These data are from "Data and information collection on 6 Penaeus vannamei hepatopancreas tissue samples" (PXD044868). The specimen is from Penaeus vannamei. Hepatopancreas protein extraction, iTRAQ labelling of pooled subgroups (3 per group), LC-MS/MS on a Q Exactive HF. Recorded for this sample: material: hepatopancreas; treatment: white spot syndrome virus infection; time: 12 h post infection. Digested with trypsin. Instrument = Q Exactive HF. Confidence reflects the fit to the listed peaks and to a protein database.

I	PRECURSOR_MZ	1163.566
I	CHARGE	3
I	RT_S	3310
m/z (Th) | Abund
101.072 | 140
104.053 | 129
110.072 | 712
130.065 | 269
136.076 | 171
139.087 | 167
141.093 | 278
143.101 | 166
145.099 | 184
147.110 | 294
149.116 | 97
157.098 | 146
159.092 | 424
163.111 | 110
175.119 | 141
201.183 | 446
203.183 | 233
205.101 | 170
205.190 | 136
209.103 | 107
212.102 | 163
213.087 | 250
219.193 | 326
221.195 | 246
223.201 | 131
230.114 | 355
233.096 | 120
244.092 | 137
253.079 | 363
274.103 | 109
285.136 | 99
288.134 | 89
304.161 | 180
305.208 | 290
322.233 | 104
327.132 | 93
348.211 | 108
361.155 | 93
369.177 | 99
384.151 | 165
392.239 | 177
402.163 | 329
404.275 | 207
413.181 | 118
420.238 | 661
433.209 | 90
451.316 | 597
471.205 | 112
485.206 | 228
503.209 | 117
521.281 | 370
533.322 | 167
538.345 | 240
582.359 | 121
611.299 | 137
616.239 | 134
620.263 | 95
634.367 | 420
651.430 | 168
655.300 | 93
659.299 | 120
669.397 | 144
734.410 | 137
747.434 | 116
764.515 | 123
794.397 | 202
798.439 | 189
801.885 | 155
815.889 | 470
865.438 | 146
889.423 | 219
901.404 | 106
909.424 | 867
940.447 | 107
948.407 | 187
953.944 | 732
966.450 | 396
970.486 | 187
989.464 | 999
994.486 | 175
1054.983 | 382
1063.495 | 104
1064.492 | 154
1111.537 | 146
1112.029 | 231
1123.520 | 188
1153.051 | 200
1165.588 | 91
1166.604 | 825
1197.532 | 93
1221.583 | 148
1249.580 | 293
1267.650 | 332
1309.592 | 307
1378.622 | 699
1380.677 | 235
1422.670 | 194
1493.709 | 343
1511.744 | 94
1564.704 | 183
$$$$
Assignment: [iTRAQ8plex]-DLSNMEEGEIAHFEAMLTPVGDESMK[iTRAQ8plex], very high
Molecular formula: C135[13C]14H238N36[15N]2O51S3; Calculated monoisotopic mass: 3487.6771 Da; Matched intensity: 39%; Bond coverage: 21 of 25; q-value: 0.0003; Measured neutral mass: 3487.676 Da
Assignments:
ion	m/z
imm M	104.053
imm H	110.072
internal PVGD	369.177
a1	392.239
b1	420.238
y1	451.316
b2	533.322
y2	582.359
y3	669.397
b4	734.410
y4	798.439
b12++	815.889
b5	865.438
b13++	889.423
b14++	953.944
y6	970.486
b15++	989.464
b6	994.486
b16++	1054.983
b17++	1111.537
b17++ isotope	1112.029
b7	1123.520
b18-H2O++	1153.051
y8	1166.604
y9	1267.650
b9	1309.592
b10	1422.670
b11	1493.709